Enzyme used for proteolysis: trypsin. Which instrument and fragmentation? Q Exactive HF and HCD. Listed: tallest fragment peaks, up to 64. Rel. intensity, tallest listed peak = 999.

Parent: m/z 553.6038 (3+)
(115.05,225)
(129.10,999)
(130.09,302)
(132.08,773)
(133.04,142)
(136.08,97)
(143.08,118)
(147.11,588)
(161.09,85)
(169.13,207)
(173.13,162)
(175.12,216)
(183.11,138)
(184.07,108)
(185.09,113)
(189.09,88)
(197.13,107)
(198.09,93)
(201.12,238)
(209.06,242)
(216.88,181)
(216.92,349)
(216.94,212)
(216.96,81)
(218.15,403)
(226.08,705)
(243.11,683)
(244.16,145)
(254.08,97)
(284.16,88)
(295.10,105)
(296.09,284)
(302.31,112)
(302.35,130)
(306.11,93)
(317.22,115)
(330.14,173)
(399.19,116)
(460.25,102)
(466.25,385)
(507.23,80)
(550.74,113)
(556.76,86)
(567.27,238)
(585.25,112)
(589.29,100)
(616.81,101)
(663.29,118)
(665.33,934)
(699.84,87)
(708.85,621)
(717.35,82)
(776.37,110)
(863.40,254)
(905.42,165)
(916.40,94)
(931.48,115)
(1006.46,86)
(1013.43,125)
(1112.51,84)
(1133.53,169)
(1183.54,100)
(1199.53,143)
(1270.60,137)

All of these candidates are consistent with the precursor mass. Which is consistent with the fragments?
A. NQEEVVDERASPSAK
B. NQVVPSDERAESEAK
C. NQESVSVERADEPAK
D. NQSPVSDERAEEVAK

D: NQSPVSDERAEEVAK. The counts of b and y ions that match are 4 for A, 4 for B, 4 for C and 12 for D.

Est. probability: 0.99
Peaks accounted for:
| m/z | ion |
|---|---|
| 129.10 | y1-H2O |
| 130.09 | y1-NH3 |
| 147.11 | y1 |
| 169.13 | int(PV-CO) |
| 185.09 | int(SP) |
| 197.13 | int(PV) |
| 201.12 | y2-NH3 |
| 218.15 | y2 |
| 226.08 | b2-NH3 |
| 243.11 | b2 |
| 284.16 | int(SPV) |
| 317.22 | y3 |
| 330.14 | b3 |
| 399.19 | int(PVSD) |
| 466.25 | y8 2+ |
| 567.27 | y10 2+ |
| 616.81 | y11 2+ |
| 665.33 | y12 2+ |
| 699.84 | y13-H2O 2+ |
| 708.85 | y13 2+ |
| 931.48 | y8 |
| 1133.53 | y10 |